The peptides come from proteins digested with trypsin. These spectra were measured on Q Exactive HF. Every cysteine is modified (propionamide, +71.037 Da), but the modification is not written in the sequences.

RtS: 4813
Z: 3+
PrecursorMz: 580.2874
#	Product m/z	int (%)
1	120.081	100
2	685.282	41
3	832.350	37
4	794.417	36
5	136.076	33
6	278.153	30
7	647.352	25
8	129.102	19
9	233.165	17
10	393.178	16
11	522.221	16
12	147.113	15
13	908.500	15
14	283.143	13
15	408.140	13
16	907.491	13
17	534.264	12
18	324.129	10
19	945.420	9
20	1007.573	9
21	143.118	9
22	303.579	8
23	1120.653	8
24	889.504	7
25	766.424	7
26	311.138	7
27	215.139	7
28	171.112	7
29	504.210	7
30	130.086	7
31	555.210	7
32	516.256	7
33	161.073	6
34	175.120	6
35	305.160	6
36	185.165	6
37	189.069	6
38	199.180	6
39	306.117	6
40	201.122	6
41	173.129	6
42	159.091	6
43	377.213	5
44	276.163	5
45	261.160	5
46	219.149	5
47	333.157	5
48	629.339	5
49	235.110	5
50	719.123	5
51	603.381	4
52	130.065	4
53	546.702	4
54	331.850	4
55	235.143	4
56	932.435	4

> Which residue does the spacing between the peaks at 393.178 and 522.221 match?
Delta = 129.043; match: glutamate (E) (residue mass 129.043).

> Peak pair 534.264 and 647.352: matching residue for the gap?
Here the gap is 113.088, a match for leucine or isoleucine (L/I) with its residue mass of 113.084.

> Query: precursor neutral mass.
In daltons, 1737.840, from (m/z − 1.00728) × 3.

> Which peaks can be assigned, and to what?
y1 = 147.113, y2 = 278.153, y3 = 393.178, y4 = 522.221, y5 = 685.282, y6 = 832.350, b3 = 324.129, b5 = 534.264, b6 = 647.352, b7 = 794.417, b8 = 907.491, y1-H2O = 129.102, y1-NH3 = 130.086, y4-H2O = 504.210, b3-H2O = 306.117, b5-H2O = 516.256, b6-H2O = 629.339, a7 = 766.424, int. LF-CO = 233.165, int. LF = 261.160, int. FY-CO = 283.143, int. FY = 311.138, int. YED = 408.140, imm F = 120.081, imm Y = 136.076

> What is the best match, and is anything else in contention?
EGHPILFLFYEDMK
P(correct): 0.99

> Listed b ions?
b3, b5, b6, b7 and b8.

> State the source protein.
Sulfotransferase 1B1 (SULT1B1, Q3T0Y3), residues 185 to 198.

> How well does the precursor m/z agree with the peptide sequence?
The calculated value is m/z 580.2885, and the resulting error is -1.9 ppm.